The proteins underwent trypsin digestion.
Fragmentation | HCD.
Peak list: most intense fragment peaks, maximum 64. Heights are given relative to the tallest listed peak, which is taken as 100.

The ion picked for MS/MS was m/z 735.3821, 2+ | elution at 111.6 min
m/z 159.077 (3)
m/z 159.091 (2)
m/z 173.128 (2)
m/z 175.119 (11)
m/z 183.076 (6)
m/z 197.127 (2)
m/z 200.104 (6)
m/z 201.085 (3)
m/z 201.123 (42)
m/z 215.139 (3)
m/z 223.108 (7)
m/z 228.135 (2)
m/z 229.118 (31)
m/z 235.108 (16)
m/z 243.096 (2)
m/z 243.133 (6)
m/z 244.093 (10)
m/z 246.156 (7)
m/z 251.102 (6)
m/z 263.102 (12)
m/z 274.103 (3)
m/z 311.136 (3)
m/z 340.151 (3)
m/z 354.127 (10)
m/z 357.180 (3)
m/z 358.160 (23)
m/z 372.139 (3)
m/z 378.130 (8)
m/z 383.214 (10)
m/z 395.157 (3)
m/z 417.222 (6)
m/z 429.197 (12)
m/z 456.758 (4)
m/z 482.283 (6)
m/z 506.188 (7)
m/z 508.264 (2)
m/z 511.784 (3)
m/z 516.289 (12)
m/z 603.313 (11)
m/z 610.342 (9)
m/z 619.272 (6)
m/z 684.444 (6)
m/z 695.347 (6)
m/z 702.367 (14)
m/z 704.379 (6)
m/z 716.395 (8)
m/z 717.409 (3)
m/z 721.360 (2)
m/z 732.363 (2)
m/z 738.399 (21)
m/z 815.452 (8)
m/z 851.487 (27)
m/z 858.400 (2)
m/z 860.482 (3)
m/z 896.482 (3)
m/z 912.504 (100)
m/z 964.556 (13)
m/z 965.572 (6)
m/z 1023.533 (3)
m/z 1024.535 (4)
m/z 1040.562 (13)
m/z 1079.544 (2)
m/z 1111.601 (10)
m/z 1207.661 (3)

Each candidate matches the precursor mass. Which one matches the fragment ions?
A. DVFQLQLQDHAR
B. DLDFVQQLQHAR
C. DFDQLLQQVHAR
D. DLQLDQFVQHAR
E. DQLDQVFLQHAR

Best fit: C
A count of matched b and y ions gives 4 for A, 4 for B, 14 for C, 6 for D and 5 for E.

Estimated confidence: 0.99
Annotated peaks:
175.119  y1
235.108  a2
246.156  y2
263.102  b2
378.130  b3
383.214  y3
482.283  y4
506.188  b4
610.342  y5
619.272  b5
732.363  b6
738.399  y6
851.487  y7
964.556  y8
1207.661  y10
Looks chimeric with: DLEAQPLWVNQR [z=2] - b2 229.118, b3 358.160, y3 417.222, b4 429.197, y4 516.289, y5 702.367, y6 815.452, y7 912.504, y8 1040.562, y9 1111.601